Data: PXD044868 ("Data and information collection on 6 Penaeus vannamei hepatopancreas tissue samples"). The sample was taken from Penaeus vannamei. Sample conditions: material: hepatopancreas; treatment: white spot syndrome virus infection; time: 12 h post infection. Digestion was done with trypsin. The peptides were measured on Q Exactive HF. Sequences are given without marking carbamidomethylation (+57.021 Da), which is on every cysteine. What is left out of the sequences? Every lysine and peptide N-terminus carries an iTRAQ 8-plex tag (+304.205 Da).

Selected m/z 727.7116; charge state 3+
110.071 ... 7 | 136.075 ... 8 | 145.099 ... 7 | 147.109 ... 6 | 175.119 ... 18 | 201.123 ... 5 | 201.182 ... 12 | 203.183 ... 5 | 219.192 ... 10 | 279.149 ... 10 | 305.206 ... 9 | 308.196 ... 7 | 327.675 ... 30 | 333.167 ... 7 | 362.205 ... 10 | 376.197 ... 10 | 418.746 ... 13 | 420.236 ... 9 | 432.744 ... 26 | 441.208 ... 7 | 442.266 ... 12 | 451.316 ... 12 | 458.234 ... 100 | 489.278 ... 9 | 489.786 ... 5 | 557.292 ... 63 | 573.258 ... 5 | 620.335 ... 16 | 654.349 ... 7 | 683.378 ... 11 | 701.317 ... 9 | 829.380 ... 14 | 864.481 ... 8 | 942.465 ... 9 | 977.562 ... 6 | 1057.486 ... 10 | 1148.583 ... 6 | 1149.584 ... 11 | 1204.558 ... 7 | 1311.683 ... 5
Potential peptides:
1) HDPPLLFDIQQDPGER, secure
Formula: C90[13C]7H149N26[15N]O30 | Calculated monoisotopic mass: 2180.1169 Da | Error: -1.8 ppm | Intensity explained: 72% | Bond coverage: 13 of 15 | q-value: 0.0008 | From protein: Putative arylsulfatase A isoform X3 (C7M84_022822, A0A423U5J8) | Protein positions: 168-183 | Taxon: Penaeus vannamei
Ions assigned: 110.071 immonium H, 175.119 y1, 279.149 b2^2, 308.196 internal-PPL, 327.675 b3^2, 376.197 b4^2, 432.744 b5^2, 441.208 y4-NH3, 442.266 b1, 458.234 y4, 489.278 b6^2, 557.292 b2, 573.258 y5, 620.335 b8^2, 654.349 b3, 701.317 y6, 829.380 y7, 864.481 b5, 942.465 y8, 977.562 b6, 1057.486 y9, 1204.558 y10